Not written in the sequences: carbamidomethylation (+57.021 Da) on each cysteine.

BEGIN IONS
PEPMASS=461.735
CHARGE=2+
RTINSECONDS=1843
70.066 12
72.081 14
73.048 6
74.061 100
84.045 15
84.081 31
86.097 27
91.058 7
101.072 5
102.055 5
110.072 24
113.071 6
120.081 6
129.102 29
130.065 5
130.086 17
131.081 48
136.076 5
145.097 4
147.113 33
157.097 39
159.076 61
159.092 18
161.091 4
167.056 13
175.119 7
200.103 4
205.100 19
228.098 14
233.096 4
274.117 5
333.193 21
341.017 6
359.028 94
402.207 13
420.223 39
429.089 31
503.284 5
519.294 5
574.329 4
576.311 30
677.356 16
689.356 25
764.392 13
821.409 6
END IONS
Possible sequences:
#1 TGSTGVSWK	0.99
Mods: none
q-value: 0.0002
From protein: Uncharacterized protein (DPMN_163179, A0A9D4ERL0)
Position in protein: 141-149
Order not fixed by the main ion series: none
Assignments:
74.061 → a1
159.076 → b2
131.081 → a2
420.223 → y3
157.097 → int. GV
147.113 → y1
84.081 → imm. K-17
576.311 → y5
129.102 → y1-18
333.193 → y2
159.092 → imm. W
130.086 → y1-17
677.356 → y6
72.081 → imm. V
228.098 → b3-18
764.392 → y7
402.207 → y3-18
821.409 → y8
519.294 → y4
274.117 → int. SW

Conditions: The sample is from Dreissena polymorpha. Proteins were subjected to digestion with trypsin. Which instrument? Q Exactive HF.